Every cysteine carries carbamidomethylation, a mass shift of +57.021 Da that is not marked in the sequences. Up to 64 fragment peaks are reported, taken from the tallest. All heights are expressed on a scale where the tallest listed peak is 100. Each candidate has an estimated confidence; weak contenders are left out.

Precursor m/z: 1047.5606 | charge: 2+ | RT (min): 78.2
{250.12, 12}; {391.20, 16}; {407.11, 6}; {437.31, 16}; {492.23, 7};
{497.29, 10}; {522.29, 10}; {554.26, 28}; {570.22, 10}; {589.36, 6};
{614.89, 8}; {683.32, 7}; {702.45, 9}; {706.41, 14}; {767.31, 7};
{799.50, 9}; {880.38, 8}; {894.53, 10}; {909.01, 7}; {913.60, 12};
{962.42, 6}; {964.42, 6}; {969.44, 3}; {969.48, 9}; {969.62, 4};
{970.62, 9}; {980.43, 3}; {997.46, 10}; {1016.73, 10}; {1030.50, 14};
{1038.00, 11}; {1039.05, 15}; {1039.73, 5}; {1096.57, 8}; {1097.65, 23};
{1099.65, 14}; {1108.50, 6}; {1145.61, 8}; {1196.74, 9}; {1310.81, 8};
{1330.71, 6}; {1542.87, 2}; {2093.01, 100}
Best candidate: NYLYETNVGAGLPLIDTIK
Conf.: firm
Runners-up: nothing close
Mods: none
Calculated monoisotopic mass: 2093.1045 Da
Explained intensity: 44%
Backbone bonds with an ion: 10 of 18
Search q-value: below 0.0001
Matched peaks: 250.12 a(2), 391.20 b(3), 437.31 int. LPLI, 554.26 b(4), 589.36 y(5), 683.32 b(5), 702.45 y(6), 706.41 y(14)++, 767.31 b(6)-NH3, 799.50 y(7), 880.38 b(7)-H2O, 909.01 y(17)++, 969.48 a(8), 969.62 y(9), 980.43 b(8)-NH3, 997.46 b(8), 1039.05 prec-NH3++, 1097.65 y(11), 1108.50 b(10)-NH3, 1196.74 y(12)

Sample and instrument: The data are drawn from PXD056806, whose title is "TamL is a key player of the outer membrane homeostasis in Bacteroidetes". Species: Flavobacterium johnsoniae. Sample details: medium: CYE medium. The digestion used trypsin. MS used: timsTOF Pro.